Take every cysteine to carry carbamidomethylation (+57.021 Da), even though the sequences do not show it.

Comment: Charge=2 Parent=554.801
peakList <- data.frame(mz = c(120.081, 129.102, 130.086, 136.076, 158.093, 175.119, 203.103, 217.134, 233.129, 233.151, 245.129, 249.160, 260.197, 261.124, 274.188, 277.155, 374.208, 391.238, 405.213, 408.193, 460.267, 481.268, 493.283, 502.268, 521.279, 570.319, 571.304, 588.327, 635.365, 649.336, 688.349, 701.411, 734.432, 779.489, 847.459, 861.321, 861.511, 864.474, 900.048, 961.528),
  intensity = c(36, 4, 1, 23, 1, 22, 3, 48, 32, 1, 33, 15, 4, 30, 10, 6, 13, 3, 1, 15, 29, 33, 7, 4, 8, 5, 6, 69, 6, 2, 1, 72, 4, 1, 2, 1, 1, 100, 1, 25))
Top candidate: FPYLQWVR 0.99
Elemental formula: C56H77N13O11
Calculated mass: 1107.5866 Da
Protein's organism: Homo sapiens
Peak annotations: imm. F 120.081 | imm. Y 136.076 | y(1)-NH3 158.093 | y(1) 175.119 | a(2) 217.134 | int(PY-CO) 233.129 | b(2) 245.129 | int(YL-CO) 249.160 | int(PY) 261.124 | y(2) 274.188 | int(YL) 277.155 | int(PYL) 374.208 | int(YLQ) 405.213 | b(3) 408.193 | y(3) 460.267 | y(7)++ 481.268 | a(4) 493.283 | int(PYLQ) 502.268 | b(4) 521.279 | y(4)-H2O 570.319 | y(4)-NH3 571.304 | y(4) 588.327 | b(5) 649.336 | int(PYLQW) 688.349 | y(5) 701.411 | y(6) 864.474 | y(7) 961.528

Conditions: Organism: Homo sapiens. The experiment used HCD for fragmentation.